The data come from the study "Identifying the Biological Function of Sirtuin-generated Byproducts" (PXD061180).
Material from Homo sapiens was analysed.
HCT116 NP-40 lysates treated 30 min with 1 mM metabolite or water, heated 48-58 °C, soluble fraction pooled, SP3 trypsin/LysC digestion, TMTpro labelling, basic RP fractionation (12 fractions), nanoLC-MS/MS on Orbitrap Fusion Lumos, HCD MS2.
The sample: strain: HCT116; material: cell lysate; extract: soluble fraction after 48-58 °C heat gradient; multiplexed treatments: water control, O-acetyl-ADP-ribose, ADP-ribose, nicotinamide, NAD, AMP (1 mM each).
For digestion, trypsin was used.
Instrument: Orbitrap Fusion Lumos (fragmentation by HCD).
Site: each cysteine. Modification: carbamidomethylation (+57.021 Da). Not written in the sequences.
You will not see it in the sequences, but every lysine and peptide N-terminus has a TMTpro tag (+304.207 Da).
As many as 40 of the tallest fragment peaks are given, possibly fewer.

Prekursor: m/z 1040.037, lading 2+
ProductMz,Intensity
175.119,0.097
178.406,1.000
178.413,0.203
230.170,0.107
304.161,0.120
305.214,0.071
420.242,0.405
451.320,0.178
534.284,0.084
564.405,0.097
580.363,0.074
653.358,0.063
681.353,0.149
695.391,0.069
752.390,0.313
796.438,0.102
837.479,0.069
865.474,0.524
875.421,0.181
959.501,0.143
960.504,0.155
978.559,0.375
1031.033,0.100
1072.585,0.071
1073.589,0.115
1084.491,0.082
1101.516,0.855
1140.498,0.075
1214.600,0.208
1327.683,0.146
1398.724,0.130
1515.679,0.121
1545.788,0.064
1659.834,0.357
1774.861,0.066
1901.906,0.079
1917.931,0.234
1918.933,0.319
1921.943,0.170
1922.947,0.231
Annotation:
m/z 175.119: y1
m/z 304.161: y2
m/z 305.214: whole tag
m/z 420.242: b1
m/z 534.284: b2
m/z 653.358: a3
m/z 681.353: b3
m/z 752.390: b4
m/z 837.479: a5
m/z 865.474: b5
m/z 875.421: y8
m/z 978.559: b6
m/z 1031.033: precursor-18^2
m/z 1084.491: y10-17
m/z 1101.516: y10
m/z 1214.600: y11
m/z 1327.683: y12
m/z 1398.724: y13
m/z 1545.788: y14
m/z 1659.834: y15
Rank 1: DNFALIPEGTNGIEER - 99%
Molecular formula: C84[13C]7H144N22[15N]2O31 | Backbone bonds with an ion: 9 of 15 | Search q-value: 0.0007 | Protein's organism: Homo sapiens | Stretches of unproven order: P7-E8, G9-E14